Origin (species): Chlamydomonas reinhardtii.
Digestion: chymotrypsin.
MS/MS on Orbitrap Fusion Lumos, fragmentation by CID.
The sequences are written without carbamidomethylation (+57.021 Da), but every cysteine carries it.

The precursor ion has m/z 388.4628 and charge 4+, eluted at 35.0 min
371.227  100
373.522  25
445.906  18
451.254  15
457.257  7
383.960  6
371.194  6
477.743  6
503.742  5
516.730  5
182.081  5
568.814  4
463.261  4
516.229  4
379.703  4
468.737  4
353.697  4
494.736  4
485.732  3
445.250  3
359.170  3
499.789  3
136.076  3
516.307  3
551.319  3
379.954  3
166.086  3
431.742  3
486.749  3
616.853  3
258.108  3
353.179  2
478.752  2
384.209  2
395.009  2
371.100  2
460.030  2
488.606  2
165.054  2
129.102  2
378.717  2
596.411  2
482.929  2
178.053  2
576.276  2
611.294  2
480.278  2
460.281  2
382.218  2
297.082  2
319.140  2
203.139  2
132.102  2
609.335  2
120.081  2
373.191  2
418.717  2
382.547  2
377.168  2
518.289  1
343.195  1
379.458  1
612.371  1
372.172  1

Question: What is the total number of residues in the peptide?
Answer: 12 residues.

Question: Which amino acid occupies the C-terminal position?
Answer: Tyrosine, written Y.

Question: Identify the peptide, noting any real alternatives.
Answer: SKTIREFLEKHY [secure, 99%]

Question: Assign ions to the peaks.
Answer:
m/z 120.081: Imm-F
m/z 136.076: Imm-Y
m/z 182.081: y1+
m/z 319.140: y2+
m/z 383.960: precursor-H2O++++
m/z 384.209: precursor-NH3++++
m/z 418.717: y6++
m/z 431.742: b7++
m/z 445.906: y10+++
m/z 457.257: b11+++
m/z 488.606: y11+++
m/z 576.276: y4+
m/z 616.853: b10++

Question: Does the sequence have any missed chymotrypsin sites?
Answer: The sequence shows 2: after F7 and L8.

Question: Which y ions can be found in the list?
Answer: y1, y2, y4, y6, y10 and y11.

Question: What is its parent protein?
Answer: Proteasome subunit alpha type (CHLRE_01g030850v5, A8HQI6), residues 167 to 178.